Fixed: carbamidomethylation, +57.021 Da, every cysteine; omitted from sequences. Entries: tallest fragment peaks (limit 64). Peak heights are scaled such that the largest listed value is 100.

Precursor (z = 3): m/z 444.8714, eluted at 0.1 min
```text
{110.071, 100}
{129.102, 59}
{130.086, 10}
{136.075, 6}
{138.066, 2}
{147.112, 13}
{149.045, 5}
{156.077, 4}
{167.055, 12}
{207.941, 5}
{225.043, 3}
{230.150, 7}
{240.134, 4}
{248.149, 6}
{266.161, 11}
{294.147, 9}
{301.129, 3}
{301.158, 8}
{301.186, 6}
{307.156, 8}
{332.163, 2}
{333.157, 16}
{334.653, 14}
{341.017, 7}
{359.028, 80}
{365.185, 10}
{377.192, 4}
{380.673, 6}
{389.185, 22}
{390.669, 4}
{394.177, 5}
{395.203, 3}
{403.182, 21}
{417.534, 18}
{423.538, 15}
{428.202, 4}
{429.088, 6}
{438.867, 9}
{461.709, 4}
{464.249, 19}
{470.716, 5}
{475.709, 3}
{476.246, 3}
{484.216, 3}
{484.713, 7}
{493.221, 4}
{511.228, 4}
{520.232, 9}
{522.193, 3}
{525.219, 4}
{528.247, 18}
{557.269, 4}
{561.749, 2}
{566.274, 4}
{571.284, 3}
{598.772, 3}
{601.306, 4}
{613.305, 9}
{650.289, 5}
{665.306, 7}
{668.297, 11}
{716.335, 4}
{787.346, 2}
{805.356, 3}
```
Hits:
1. HKETGN[+0.9840]HYAM[+15.9949]K - very strong
Precursor mass error: -0.3 ppm
Share of listed intensity explained: 65%
Organism: Homo sapiens
Observed mass: 1331.592 Da
Residues the ladder does not order: H1-K2, T4-G5
Annotation: imm. H at 110.071, y1-H2O+ at 129.102, b7++ at 403.182, y4-CH4SO+ at 464.249, y4+ at 528.247, y5++ at 333.157, precursor-CH4SO+++ at 423.538, b6++ at 334.653, y1+ at 147.112, b6+ at 668.297, b2+ at 266.161, y3+ at 365.185, y1-NH3+ at 130.086, precursor-H2O+++ at 438.867, b9++ at 520.232, y2+ at 294.147, y5-CH4SO++ at 301.158, b8++ at 484.713, y5+ at 665.306, y2-CH4SO+ at 230.150, imm. Y at 136.075, b2-H2O+ at 248.149, y3-CH4SO+ at 301.186, b7-H2O++ at 394.177, b6-H2O+ at 650.289, b3-H2O+ at 377.192, y6++ at 390.669, y5-CH4SO+ at 601.306, y9-H2O++ at 525.219, y6-CH4SO+ at 716.335, b7+ at 805.356, int(HY) at 301.129, b8-H2O++ at 475.709, b3+ at 395.203, b7-H2O+ at 787.346

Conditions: Sample from Homo sapiens. Conditions of this sample: material: right atrium biopsy; clinical group: mitral valve regurgitation; fraction: 9. Proteolysis was carried out with trypsin. Spectra were recorded on Q Exactive using HCD fragmentation.